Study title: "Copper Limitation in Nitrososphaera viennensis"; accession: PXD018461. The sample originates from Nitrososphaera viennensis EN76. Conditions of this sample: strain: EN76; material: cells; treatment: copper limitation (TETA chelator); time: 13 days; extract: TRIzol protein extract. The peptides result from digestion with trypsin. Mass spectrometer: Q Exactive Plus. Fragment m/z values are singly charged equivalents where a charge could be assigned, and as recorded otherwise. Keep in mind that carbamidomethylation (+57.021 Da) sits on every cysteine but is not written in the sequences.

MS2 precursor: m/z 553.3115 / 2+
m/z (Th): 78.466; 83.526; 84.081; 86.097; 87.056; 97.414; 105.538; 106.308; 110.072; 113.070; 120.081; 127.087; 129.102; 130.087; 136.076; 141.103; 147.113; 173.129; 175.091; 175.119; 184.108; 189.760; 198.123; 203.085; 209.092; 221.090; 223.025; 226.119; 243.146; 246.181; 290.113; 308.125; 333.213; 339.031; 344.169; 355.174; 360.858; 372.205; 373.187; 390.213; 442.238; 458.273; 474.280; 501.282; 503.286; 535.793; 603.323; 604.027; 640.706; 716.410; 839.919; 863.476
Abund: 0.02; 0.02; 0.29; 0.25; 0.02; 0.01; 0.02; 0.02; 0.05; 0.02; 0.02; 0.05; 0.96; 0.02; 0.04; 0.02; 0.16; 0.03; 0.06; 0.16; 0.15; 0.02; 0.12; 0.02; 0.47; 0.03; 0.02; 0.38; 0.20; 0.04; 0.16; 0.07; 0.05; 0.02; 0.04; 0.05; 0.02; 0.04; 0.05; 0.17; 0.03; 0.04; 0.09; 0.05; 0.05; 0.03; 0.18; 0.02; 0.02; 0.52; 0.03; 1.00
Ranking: {"NKFIELWR": "secure, 99%"}
Elemental formula: C53H80N14O12
Calculated mass: 1104.6080 Da
Mass error: +0.4 ppm
Share of listed intensity explained: 54%
Cleavages seen: 5 of 7
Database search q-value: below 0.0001
Protein's organism: Nitrososphaera viennensis
Precursor neutral mass: 1104.608 Da
Residues the ladder does not order: N1-K2, L6-W7
Annotation:
863.476: y6
716.410: y5
226.119: b2-NH3
84.081: Imm-K-NH3
86.097: Imm-L/I
243.146: b2
603.323: y4
390.213: b3
175.119: y1
474.280: y3
373.187: b3-NH3
503.286: int(FIEL)
372.205: b3-H2O
344.169: y2-NH3
120.081: Imm-F
87.056: a1